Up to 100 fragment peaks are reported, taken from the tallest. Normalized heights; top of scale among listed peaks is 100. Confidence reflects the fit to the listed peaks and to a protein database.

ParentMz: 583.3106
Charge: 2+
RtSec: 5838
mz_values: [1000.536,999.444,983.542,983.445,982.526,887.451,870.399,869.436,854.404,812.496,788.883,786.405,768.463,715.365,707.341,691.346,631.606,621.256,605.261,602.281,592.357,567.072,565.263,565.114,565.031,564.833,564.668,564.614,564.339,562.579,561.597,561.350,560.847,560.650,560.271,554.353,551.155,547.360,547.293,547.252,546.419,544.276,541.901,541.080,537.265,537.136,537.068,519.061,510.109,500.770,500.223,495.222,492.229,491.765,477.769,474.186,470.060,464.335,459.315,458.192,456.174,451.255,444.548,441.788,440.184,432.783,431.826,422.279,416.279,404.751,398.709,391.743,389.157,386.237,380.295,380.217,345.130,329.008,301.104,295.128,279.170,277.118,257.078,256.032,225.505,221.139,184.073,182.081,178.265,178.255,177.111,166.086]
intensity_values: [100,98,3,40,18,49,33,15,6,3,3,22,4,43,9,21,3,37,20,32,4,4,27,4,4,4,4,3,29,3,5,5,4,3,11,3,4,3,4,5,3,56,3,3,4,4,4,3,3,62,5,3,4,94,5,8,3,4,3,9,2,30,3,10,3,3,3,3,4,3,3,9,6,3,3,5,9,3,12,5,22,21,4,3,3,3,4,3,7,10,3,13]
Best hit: FPEEVIATIF
Est. probability: 0.98
Elemental formula: C57H84N10O16; Mass error: -0.0 ppm; Matched intensity: 32%; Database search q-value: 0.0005
Peak identities: 166.086 (y1); 279.170 (y2); 380.217 (y3); 451.255 (y4); 564.339 (y5); 602.281 (b5); 715.365 (b6); 786.405 (b7); 869.436 (b8-H2O); 887.451 (b8); 982.526 (b9-H2O); 1000.536 (b9)

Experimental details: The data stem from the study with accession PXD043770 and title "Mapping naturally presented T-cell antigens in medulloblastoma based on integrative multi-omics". Organism: Homo sapiens. The sample: material: brain tumor tissue; clinical group: medulloblastoma; extract: HLA class I immunoprecipitation (W6/32). The spectra come from peptides that were not subjected to protease digestion. The fragmentation method was CID, and the measurements were made on Orbitrap Fusion Lumos.